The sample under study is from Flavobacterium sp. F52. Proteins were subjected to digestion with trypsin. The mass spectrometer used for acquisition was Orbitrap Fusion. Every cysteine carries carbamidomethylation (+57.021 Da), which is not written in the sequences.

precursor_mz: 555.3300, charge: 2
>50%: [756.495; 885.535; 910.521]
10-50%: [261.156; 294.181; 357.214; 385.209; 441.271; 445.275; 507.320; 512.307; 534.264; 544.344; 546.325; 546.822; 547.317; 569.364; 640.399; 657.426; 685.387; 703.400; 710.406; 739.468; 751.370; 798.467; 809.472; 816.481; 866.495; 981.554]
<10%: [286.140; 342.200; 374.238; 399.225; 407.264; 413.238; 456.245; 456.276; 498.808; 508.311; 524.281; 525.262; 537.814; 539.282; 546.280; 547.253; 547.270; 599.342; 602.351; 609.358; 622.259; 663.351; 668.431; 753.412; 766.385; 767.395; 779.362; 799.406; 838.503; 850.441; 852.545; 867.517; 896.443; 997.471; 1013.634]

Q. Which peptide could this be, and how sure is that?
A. KATVTTTIFK - confident, 99%

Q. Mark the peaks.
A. y2 at 294.18 | y3 at 407.26 | y4 at 508.31 | precursor-H2O 2+ at 546.33 | precursor-NH3 2+ at 546.82 | b6 at 602.35 | y5 at 609.36 | b7-H2O at 685.39 | b7 at 703.40 | y6 at 710.41 | b8-H2O at 798.47 | y7 at 809.47 | b8 at 816.48 | y8 at 910.52 | y9 at 981.55

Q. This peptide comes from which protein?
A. Beta-galactosidase (lacZ_2, A0AAC9D1W6, Flavobacterium anhuiense), residues 228 to 237; the same sequence is also encoded elsewhere (other genes: 2).

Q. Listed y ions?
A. y2, y3, y4, y5, y6, y7, y8 and y9.

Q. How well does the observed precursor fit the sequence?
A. The mass error is -3.4 ppm, as the calculated m/z is 555.3319.